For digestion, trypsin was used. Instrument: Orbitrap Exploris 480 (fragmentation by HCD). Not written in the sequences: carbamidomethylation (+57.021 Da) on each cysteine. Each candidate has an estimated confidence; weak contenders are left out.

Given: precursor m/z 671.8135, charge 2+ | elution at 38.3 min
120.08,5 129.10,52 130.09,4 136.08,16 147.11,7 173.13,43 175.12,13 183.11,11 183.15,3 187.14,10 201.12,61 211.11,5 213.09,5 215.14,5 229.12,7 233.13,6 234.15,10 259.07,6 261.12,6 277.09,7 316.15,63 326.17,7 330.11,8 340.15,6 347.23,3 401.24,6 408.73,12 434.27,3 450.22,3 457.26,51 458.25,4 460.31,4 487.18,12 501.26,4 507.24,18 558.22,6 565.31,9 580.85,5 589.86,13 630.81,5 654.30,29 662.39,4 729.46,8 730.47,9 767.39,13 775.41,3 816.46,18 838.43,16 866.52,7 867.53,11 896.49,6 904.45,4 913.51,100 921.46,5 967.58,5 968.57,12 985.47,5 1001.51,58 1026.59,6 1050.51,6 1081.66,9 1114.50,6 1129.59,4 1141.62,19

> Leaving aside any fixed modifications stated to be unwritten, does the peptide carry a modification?
Yes, namely oxidation on M4.

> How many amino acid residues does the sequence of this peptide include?
12 residues long.

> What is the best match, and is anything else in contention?
EVEM(+15.99)ALFGSESK - 0.99

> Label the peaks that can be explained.
imm(F): 120.08
y1-H2O: 129.10
y1-NH3: 130.09
y1: 147.11
a2: 201.12
b2-H2O: 211.11
b2: 229.12
y2: 234.15
b3-H2O: 340.15
y4: 450.22
b4-H2O: 487.18
y5: 507.24
b5-H2O: 558.22
y6: 654.30
y7: 767.39
y8: 838.43
y9-CH4SO: 921.46
y9: 985.47
y10-CH4SO: 1050.51
y10: 1114.50
Likely also present: TVDIPPQTTITR (2+), giving y1 175.12, b3 316.15, y7 816.46, y8 913.51, y9 1026.59, y10 1141.62